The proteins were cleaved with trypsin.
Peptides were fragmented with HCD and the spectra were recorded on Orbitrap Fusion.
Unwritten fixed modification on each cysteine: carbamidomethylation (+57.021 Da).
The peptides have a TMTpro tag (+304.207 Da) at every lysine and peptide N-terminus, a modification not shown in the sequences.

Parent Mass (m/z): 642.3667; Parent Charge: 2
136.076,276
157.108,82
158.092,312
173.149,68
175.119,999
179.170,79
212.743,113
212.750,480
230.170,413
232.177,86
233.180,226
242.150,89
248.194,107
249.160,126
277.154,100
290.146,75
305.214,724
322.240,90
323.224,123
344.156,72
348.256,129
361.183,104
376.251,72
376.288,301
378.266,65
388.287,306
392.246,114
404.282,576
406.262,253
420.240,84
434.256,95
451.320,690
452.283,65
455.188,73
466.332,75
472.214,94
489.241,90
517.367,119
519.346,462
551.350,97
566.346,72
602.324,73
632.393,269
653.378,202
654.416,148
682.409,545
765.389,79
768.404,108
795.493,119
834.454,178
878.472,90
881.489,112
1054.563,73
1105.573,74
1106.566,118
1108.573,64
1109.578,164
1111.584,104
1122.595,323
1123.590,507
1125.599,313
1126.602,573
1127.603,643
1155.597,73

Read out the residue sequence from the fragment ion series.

With m/z 642.3667 and charge 2+, the precursor has a neutral mass of 1282.719 Da.

Here is the y series, read from the C-terminus and starting from water plus a proton (19.018):
y1 175.119: +156.101 = R
y ion 361.183: +186.064 = maybe W, or A + D, or E + G; order not shown
y ion 489.241: +128.058 = Q
y ion 602.324: +113.083 = L/I
y ion 765.389: +163.065 = Y
y ion 878.472: +113.083 = L/I
Subtracting the last y ion from MH+: 405.25 = T with the terminal +304.21

Reading the b ions from the N-terminus, with a proton (1.007) as the start:
b1 406.262: +405.255 = T with the terminal +304.21
b2 519.346: +113.084 = L/I
b3 682.409: +163.063 = Y
b4 795.493: +113.084 = L/I

That gives TLYLQ(186.064 Da)R; these steps do not settle the rest. Any L could be I.

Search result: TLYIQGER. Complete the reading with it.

186.064: GE, 186.064 by calculation
Total: 1282.721 Da calculated, 1282.719 Da from the precursor.

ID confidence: very high, 99%
Fragment matches:
- y1+, 175.12
- y3+, 361.18
- y4+, 489.24
- y5+, 602.32
- y6+, 765.39
- y7+, 878.47
- b1+, 406.26
- b2+, 519.35
- b3+, 682.41
- b4+, 795.49
- y1-H2O+, 157.11
- y1-NH3+, 158.09
- y3-NH3+, 344.16
- y4-NH3+, 472.21
- a1+, 378.27
- a3+, 654.42
- Imm-Y, 136.08
- whole tag, 305.21